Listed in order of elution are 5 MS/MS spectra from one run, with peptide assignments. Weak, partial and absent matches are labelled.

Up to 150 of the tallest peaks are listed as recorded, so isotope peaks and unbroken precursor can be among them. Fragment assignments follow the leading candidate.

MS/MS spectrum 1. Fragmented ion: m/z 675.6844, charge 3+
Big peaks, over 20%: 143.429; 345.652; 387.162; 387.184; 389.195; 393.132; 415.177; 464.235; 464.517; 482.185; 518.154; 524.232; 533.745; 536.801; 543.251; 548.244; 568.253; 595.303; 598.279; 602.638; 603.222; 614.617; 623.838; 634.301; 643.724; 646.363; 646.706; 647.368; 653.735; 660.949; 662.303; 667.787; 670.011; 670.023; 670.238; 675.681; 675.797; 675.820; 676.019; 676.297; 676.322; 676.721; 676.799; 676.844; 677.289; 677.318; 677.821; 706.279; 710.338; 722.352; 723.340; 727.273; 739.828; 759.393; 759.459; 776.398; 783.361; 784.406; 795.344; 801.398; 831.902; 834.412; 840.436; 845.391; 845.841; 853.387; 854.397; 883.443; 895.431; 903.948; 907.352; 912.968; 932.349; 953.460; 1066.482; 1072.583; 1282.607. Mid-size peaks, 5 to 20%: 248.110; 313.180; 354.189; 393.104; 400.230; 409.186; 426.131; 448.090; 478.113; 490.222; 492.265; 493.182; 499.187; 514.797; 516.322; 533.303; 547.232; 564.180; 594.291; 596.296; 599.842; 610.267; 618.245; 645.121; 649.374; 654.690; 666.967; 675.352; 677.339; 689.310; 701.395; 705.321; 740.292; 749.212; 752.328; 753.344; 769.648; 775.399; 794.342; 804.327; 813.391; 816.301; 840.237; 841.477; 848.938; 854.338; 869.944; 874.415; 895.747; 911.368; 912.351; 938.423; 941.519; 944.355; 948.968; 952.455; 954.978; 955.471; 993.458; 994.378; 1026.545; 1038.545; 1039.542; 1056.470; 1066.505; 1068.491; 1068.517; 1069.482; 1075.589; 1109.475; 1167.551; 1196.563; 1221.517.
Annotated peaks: y6 at 759.459, y9 +NQA at 1072.583, y9++ at 536.801, y14++ at 848.938, y15++ +Q at 912.968, b5 at 594.291, b6 +Q[+0.9840] at 723.340, b7 +M at 854.397, b8 +V at 953.460, b10++ +NQ at 598.279, b15++ at 883.443, y8-NH3 at 941.519, y13-NH3++ at 776.398, y14-NH3++ at 840.436, y15-H2O++ at 903.948, b6-H2O at 705.321, b15-H2O++ at 874.415, parent-NH3+++ at 670.011, parent+++ at 675.681, parent+++ iso1 at 676.019
Rank 1: TVQQHQ[+0.9840]MVNQALKEEIK (0.40); TVQQHQMVNQALKEEIK as its M+1 isotope (0.20); TVQQ[+0.9840]HQMVNQALKEEIK (0.20)

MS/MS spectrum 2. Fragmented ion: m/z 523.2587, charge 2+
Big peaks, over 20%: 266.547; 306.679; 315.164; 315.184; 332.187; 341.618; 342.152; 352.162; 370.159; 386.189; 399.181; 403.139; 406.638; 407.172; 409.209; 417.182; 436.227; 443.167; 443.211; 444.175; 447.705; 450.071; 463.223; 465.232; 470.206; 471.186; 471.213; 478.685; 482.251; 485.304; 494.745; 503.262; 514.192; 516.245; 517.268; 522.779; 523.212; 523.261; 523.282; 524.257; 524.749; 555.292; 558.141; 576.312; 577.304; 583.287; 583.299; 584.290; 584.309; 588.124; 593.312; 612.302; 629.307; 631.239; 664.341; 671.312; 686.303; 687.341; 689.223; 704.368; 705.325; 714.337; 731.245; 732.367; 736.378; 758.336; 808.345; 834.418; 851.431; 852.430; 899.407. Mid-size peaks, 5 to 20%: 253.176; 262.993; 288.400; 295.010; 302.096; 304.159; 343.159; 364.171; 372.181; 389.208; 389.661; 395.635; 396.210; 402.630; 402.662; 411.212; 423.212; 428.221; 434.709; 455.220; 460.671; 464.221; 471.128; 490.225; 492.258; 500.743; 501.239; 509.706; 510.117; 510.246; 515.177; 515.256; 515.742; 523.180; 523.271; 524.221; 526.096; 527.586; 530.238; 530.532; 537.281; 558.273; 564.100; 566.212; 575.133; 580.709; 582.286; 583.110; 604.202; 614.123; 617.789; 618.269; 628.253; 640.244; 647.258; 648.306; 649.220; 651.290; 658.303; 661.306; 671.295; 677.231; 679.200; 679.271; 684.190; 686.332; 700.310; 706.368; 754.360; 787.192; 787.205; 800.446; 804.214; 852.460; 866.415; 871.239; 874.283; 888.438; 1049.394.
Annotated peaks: y3 +QGK at 332.187, y4 +M at 463.223, y5 +L at 576.312, y6 +Q at 704.368, y7 +F at 851.431, y8++ +H at 494.745, b3 +GHF at 342.152, b4 +Q at 470.206, b5 +L at 583.299, b6 +M at 714.337, b8 +QG at 899.407, y3-NH3 at 315.164, y6-NH3 at 687.341, y7-NH3 at 834.418, a6 at 686.332, parent++ at 523.261, b3 iso1 at 343.159
Rank 1: GHFQLMQGK (0.99)
Elemental formula: C46H72N14O12S
Share of listed intensity explained: 20%
Stretches of unproven order: Q7-G8

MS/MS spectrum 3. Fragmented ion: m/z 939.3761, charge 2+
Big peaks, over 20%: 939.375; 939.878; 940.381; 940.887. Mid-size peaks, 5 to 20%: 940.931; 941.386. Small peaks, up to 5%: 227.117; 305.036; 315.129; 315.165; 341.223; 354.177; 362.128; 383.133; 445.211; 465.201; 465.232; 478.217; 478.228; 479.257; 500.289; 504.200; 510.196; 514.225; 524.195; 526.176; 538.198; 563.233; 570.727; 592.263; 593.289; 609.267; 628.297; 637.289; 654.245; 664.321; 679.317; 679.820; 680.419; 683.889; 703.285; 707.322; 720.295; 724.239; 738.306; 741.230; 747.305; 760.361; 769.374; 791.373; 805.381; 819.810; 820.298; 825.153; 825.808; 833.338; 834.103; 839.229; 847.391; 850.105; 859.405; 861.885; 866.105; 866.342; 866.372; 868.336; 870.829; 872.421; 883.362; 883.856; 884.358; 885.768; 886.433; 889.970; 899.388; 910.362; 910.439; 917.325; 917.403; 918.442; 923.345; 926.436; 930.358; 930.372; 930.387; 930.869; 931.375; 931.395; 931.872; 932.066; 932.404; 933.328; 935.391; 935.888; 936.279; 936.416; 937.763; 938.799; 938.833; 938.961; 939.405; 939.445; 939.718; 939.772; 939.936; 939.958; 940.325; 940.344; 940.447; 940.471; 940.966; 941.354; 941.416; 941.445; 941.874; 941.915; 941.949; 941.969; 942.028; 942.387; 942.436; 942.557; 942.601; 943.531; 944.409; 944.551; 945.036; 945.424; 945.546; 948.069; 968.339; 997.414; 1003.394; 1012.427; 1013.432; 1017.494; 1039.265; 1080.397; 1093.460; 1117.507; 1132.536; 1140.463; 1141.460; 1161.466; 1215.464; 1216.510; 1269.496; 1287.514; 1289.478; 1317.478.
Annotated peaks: y4 at 478.217, y5 +N at 592.263, y7 +C[+57.0215]N at 866.342, y8 +H at 1003.394, y9 +H at 1140.463, y9++ at 570.727, y10 +E at 1269.496, y13++ +SYM at 825.808, b3 +VQS at 315.165, b4 +Y at 478.228, b5 +M at 609.267, b6 +E at 738.306, b8 +HH at 1012.427, b6-H2O at 720.295, parent-H2O++ at 930.387, parent++ at 939.375
Rank 1: VQSYMEHHC[+57.0215]NNSTDR (0.65)

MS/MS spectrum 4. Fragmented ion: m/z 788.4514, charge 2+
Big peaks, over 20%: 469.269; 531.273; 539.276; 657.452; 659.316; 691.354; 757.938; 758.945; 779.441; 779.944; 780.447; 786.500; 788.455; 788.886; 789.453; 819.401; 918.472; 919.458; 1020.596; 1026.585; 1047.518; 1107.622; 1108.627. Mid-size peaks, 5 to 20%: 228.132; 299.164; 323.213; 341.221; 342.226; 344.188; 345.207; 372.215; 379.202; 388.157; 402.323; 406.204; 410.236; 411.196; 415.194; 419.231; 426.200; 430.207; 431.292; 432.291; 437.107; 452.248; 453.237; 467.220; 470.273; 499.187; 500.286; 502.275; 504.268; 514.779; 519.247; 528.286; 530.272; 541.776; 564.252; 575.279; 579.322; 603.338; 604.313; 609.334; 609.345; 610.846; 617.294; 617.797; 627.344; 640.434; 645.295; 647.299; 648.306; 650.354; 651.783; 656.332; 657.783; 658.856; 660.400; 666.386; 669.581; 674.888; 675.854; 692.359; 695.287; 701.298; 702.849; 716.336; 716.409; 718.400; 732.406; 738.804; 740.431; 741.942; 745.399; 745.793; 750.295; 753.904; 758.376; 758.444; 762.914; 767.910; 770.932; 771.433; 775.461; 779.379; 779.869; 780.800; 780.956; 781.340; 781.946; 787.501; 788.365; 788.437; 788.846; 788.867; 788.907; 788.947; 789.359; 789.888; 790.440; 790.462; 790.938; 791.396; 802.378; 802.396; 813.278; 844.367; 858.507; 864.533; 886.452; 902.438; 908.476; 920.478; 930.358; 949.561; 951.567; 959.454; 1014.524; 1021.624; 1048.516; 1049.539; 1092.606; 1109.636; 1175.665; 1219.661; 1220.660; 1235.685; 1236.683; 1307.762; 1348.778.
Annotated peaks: y3 +K[+43.0058]LK at 431.292, y5 +II at 657.452, y6 +E at 786.500, y7 +Y at 949.561, y8 +A at 1020.596, y9 +S at 1107.622, y10 +Q at 1235.685, y11 +I at 1348.778, y11++ at 674.888, b2 +QV at 228.132, b3 +I at 341.221, b4 +Q at 469.269, b6 +SA at 627.344, b8 +YE at 919.458, b11++ +IIK[+43.0058] at 658.856, y5-NH3 at 640.434, y10-H2O++ at 609.345, y11-NH3++ at 666.386, b3-H2O at 323.213, b4-NH3 at 452.248, b5-NH3 at 539.276, b6-H2O at 609.334, b8-NH3 at 902.438, b9-H2O at 1014.524, b11-NH3++ at 650.354, parent-H2O++ at 779.441, parent++ at 788.455, b4 iso1 at 470.273, parent-H2O++ iso1 at 779.944, y6 iso1 at 787.501, y9 iso1 at 1108.627, y9 iso2 at 1109.636, y10 iso1 at 1236.683
Rank 1: QVIQSAYEIIK[+43.0058]LK (0.65); QVIQSAYEIIKLK[+43.0058] (0.20)

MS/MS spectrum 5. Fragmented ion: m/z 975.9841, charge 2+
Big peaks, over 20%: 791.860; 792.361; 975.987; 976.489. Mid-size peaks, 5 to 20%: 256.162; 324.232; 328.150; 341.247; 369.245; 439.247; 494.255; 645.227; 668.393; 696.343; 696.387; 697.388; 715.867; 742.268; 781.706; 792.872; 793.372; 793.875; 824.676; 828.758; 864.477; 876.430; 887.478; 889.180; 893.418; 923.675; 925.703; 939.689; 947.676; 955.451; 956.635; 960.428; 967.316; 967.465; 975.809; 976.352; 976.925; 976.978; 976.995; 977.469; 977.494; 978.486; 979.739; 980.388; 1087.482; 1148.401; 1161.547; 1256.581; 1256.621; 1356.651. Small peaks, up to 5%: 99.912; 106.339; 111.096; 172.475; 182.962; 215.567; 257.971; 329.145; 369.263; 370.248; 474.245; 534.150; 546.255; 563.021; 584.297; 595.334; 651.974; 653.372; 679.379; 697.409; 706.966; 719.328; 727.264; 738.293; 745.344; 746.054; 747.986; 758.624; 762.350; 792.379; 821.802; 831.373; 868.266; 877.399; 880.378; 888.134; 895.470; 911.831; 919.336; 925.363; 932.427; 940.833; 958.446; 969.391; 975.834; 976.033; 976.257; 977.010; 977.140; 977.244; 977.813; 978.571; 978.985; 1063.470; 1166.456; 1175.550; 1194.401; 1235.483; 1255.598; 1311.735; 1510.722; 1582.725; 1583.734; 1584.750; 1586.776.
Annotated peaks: none made
Rank 1: no confident match

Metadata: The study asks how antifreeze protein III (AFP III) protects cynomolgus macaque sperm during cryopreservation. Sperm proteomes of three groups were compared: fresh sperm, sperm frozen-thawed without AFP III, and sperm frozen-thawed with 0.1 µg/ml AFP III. For digestion, trypsin was used. MS/MS acquired on timsTOF Pro.